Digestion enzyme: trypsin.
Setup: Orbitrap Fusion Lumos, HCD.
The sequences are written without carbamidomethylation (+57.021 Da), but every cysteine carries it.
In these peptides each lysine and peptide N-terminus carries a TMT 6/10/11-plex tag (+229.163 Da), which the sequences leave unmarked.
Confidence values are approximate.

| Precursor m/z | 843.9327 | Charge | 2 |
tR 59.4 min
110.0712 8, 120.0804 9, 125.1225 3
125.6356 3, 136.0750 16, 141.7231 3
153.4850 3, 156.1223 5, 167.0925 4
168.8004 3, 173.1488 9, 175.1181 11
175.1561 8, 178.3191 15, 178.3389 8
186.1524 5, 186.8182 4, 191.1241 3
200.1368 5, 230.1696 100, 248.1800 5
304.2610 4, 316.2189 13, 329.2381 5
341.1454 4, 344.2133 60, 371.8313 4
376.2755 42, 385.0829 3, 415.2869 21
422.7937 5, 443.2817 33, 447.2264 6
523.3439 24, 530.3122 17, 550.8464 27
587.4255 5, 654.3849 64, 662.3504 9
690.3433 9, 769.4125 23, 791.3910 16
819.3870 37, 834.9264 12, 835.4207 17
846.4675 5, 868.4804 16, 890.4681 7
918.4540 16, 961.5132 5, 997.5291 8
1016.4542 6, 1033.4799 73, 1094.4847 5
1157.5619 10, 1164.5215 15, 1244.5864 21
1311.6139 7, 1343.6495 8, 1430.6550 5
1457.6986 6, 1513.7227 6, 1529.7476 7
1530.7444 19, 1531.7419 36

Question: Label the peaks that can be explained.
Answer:
376.2755 y1 +K
523.3439 y2 +F
654.3849 y3 +M
769.4125 y4 +D
868.4804 y5 +V
997.5291 y6 +E
1157.5619 y7 +C
1244.5864 y8 +S
1343.6495 y9 +V
344.2133 b1 +N
443.2817 b2 +V
530.3122 b3 +S
690.3433 b4 +C
819.3870 b5 +E
918.4540 b6 +V
1033.4799 b7 +D
1164.5215 b8 +M
1016.4542 b7-NH3
316.2189 a1
415.2869 a2
662.3504 a4
791.3910 a5
834.9264 prec-H2O^2
835.4207 prec-NH3^2
120.0804 immonium F
230.1696 tag ion

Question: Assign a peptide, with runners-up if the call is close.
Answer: NVSCEVDMFK (secure, 99%)

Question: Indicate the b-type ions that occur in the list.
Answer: b1, b2, b3, b4, b5, b6, b7 and b8.